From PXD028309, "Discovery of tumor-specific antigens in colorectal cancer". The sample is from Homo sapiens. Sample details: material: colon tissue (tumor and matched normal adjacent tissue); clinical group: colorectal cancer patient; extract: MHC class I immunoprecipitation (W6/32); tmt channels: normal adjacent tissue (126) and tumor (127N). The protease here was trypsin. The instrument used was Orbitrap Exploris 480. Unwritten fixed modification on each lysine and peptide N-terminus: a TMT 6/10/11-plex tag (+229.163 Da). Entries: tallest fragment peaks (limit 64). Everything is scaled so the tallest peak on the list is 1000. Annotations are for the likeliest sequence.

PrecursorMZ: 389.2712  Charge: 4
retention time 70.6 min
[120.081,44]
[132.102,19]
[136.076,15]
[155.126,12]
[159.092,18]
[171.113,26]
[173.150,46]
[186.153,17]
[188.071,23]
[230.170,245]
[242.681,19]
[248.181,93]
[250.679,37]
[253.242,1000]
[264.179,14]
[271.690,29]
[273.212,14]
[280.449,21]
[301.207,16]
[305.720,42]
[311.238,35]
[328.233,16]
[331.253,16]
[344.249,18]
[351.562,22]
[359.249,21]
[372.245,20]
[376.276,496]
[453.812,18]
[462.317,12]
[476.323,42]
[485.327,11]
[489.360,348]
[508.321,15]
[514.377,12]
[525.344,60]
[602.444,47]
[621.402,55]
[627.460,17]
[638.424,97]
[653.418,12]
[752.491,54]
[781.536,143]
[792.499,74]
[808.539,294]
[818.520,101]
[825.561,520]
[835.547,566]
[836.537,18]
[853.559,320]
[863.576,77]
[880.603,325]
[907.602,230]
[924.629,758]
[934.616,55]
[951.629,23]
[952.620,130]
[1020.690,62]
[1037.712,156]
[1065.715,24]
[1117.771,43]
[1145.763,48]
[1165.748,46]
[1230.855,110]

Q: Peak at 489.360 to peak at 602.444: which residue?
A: The step is 113.084; leucine or isoleucine (L/I) has residue mass 113.084 and matches it.

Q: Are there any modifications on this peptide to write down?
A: No, none to report.

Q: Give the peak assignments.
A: 376.276 is y1 +K, 489.360 is y2 +L, 602.444 is y3 +L, 271.690 is b2²⁺ +RR, 328.233 is b3²⁺ +L, 853.559 is b5 +PT, 952.620 is b6 +V, 1065.715 is b7 +L, 359.249 is y1-NH3, 525.344 is b2-NH3, 638.424 is b3-NH3, 835.547 is b5-H2O, 836.537 is b5-NH3, 934.616 is b6-H2O, 514.377 is a2, 627.460 is a3, 825.561 is a5, 924.629 is a6, 1037.712 is a7, 230.170 is tag ion

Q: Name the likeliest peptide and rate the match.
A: RRLPTVLLK
Match probability: 99%

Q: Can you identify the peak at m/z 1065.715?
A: You are looking at b7 at m/z 1065.715, which corresponds to the first 7 residues (RRLPTVL), charge 1+.

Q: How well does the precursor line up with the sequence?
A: theoretical_mz=389.2709; error=+0.7 ppm.

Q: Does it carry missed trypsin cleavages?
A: 2, located after R1 and R2.